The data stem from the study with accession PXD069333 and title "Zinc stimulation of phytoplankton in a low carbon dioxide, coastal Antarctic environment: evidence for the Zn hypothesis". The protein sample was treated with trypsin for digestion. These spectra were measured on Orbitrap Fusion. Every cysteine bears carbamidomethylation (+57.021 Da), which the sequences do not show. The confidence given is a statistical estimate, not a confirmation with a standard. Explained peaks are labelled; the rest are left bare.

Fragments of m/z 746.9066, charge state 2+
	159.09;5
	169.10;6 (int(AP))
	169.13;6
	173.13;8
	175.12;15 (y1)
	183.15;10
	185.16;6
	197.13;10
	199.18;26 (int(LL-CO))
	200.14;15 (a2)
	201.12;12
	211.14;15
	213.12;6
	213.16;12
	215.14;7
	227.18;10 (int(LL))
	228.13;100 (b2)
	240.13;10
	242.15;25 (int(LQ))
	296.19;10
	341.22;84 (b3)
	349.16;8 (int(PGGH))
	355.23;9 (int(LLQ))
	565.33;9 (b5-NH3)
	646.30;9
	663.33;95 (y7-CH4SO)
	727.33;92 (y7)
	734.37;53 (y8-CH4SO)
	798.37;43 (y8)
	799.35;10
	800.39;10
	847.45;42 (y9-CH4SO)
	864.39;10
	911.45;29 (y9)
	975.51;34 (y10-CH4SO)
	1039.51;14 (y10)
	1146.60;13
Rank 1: LNLLQLAPGGHM(+15.99)GR
Reliability: high, 98%
Modified residues: oxidation on M12; Calculated monoisotopic mass: 1491.7980 Da; Error: +0.4 ppm; Explained intensity: 81%; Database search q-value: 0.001